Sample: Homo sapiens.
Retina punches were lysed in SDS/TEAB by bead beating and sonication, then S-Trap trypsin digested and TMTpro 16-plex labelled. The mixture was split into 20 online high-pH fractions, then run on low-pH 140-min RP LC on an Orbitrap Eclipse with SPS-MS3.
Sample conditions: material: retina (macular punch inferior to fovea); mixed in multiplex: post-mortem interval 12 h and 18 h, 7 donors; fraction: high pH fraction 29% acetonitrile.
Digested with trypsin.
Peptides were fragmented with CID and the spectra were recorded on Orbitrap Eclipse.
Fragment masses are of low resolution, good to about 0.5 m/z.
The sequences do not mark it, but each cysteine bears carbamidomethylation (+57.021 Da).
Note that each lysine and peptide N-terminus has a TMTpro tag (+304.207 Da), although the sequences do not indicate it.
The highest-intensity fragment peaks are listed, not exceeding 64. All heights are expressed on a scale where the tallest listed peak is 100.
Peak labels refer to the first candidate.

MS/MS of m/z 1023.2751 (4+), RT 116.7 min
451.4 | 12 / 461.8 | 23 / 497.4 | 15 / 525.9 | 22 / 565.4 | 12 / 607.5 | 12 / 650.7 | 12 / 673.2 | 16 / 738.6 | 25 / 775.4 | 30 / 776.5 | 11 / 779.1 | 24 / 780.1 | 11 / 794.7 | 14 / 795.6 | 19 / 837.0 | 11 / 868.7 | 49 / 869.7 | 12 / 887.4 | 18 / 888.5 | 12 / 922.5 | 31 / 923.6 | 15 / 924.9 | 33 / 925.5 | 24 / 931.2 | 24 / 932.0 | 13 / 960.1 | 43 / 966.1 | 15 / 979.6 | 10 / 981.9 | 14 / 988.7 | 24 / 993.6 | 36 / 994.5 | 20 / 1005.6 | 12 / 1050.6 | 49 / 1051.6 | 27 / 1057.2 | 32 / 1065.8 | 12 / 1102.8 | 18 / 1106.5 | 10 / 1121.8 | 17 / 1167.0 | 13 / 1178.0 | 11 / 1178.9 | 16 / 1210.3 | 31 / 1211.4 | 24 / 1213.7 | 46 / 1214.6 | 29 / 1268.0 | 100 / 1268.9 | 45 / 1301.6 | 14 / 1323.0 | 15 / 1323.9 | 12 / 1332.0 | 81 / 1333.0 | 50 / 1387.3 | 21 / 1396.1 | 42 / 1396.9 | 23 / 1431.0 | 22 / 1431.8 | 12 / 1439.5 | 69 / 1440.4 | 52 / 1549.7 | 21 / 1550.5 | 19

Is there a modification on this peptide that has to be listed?
None to report.

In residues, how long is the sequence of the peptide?
30 amino acid residues.

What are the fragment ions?
451.4 y1 +K | 565.4 y2 +N | 738.6 y10^2+ | 868.7 y12^2+ +FL | 1102.8 y16^2+ | 1167.0 y17^2+ +Q | 1210.3 y18^2+ +S | 1268.0 y19^2+ +D | 1332.0 y20^2+ +Q | 1396.1 y21^2+ +Q | 931.2 y21^3+ | 1439.5 y22^2+ +S | 960.1 y22^3+ | 1549.7 y24^2+ +GY | 1057.2 y25^3+ +A | 775.4 b4 | 993.6 b6 +FA | 1050.6 b7 +G | 1213.7 b8 +Y | 1121.8 b17^2+ | 1178.0 b18^2+ +L | 461.8 y5^2+ or b5^2+ | 922.5 y5 or b5 | 994.5 b6 M+1 | 1051.6 b7 M+1 | 1214.6 b8 M+1

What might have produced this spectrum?
#1 INDQFAGYSQQDSQELLLFLMDGLHEDLNK, firm

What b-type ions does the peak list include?
b4, b6, b7, b8, b17 and b18.

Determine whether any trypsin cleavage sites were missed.
None present.